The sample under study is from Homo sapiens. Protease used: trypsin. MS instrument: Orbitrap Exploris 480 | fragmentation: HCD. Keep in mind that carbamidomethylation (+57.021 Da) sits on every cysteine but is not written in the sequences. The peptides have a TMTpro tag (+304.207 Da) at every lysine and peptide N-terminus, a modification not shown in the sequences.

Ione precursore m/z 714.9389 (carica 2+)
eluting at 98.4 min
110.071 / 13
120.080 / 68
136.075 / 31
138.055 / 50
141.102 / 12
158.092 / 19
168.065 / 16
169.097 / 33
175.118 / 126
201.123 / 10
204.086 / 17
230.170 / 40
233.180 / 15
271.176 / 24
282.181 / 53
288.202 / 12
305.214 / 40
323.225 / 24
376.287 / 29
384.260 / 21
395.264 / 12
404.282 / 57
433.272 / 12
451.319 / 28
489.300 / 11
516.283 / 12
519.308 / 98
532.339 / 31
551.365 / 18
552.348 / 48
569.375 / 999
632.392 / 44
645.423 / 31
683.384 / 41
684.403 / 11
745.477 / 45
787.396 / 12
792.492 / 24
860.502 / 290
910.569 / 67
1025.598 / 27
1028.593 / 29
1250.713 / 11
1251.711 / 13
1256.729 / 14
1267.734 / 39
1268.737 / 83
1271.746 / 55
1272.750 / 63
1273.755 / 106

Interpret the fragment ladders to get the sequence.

The neutral mass of the precursor (m/z 714.9389, 2+) is 1427.863 Da.

From a start of water plus a proton (19.018), the y ions read from the C-terminal end:
y1 175.118: +156.100 = R
y2 288.202: +113.084 = L/I
y? 569.375: +281.173 = a gap of unknown composition
y? 684.403: +115.028 = D
y? 910.569: +226.166 = perhaps L/I + L/I
y? 1025.598: +115.029 = D
End of the y ladder to MH+: 403.27 = V with the terminal +304.21

b series, read from the N-terminus, starting from a proton (1.007):
b1 404.282: +403.275 = V with the terminal +304.21
b2 519.308: +115.026 = D
b3 632.392: +113.084 = L/I
b4 745.477: +113.085 = L/I
b5 860.502: +115.025 = D
b7 1028.593: +168.091 = maybe A + P; order not shown
Delta mass, final b ion to full peptide (MH+ minus water): 382.27 = a gap of unknown composition

b 1028.593 plus y 288.202 differs from the neutral mass plus two protons by 113.08 = L/I

Reading, N- to C-terminus: VDLLD(168.091 Da)LLR (unresolved stretches are given as masses). L is written for L/I.

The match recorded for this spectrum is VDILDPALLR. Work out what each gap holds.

168.091 Da is PA, whose residues add up to 168.090.
The whole peptide comes to 1427.867 Da, against 1427.863 measured.

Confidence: 0.99
Identified fragments: 569.375 (y5); 860.502 (b5); 175.118 (y1); 519.308 (b2); 910.569 (y8); 404.282 (b1); 282.181 (int(PAL)); 552.348 (y5-NH3); 745.477 (b4); 632.392 (b3); 305.214 (cleaved tag); 169.097 (int(PA)); 376.287 (a1); 1028.593 (b7); 1025.598 (y9); 271.176 (y2-NH3); 384.260 (y3-NH3); 158.092 (y1-NH3); 288.202 (y2); 395.264 (int(PALL)); 141.102 (int(PA-CO)); 684.403 (y6)